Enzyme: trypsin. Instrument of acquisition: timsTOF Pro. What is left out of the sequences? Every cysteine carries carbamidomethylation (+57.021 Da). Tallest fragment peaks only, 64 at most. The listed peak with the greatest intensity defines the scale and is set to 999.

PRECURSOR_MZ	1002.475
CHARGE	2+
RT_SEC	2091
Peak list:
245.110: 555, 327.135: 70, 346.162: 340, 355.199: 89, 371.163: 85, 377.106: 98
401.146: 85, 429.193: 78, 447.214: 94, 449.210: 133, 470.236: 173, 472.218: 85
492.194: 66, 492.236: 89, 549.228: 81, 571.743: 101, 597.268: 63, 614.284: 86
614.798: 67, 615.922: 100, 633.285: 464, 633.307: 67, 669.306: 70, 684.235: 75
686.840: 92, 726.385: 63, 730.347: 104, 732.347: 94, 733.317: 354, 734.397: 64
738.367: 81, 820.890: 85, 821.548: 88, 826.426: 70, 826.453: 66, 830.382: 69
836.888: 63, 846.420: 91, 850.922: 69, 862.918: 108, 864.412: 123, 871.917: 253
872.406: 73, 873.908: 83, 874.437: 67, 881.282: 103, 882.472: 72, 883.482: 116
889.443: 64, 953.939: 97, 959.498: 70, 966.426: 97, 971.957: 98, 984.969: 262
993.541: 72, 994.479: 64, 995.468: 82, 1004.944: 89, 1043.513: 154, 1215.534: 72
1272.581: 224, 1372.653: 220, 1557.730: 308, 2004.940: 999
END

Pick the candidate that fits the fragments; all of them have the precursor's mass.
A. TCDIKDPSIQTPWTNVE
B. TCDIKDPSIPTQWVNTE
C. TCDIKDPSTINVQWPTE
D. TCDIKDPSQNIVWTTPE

D, that is, TCDIKDPSQNIVWTTPE. Per candidate, the matched b and y ions number 4 for A, 5 for B, 5 for C and 12 for D.

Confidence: near certain, 99%
Peak assignments:
  245.110 y2+
  633.285 y5+
  733.317 b6+
  346.162 y3+
  1557.730 b13+
  871.917 y15++
  1272.581 b11+
  862.918 y15-H2O++
  571.743 b10-NH3++
  377.106 b3+
  447.214 y4+
  732.347 y6+
  820.890 b14-H2O++
  429.193 y4-H2O+
  959.498 y8+
  830.382 b7+